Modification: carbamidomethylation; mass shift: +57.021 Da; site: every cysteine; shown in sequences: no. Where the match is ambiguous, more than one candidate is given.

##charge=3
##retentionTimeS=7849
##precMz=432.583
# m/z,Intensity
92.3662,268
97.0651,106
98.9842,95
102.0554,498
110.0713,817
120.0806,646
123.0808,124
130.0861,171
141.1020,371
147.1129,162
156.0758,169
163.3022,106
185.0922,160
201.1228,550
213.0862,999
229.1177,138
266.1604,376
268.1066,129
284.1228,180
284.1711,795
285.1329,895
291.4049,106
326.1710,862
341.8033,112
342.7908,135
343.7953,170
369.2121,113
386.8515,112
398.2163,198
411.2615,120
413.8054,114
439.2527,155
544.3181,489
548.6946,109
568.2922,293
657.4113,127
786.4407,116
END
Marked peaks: 147.1129 y(1) +K; 284.1711 y(2) +H; 544.3181 y(4) +LF; 657.4113 y(5) +L; 786.4407 y(6) +E; 284.1228 b(3) +APD; 130.0861 y(1)-NH3; 266.1604 y(2)-H2O; 141.1020 a(2); 326.1710 internal-PDL; 398.2163 internal-LFH; 439.2527 internal-PDLL; 568.2922 internal-PDLLE; 102.0554 Imm-E; 110.0713 Imm-H; 120.0806 Imm-F
Top candidate: APDLLELLFHK - 0.99
Modified residues: none
Molecular formula: C62H98N14O16
Stretches of unproven order: A1-D3, L8-F9

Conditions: This one is from Glycine max. Conditions of this sample: material: leaf; setting: growth chamber, vermiculite; time: 28 days after planting. Proteins were digested with trypsin. The mass spectrometer used for acquisition was Q Exactive HF.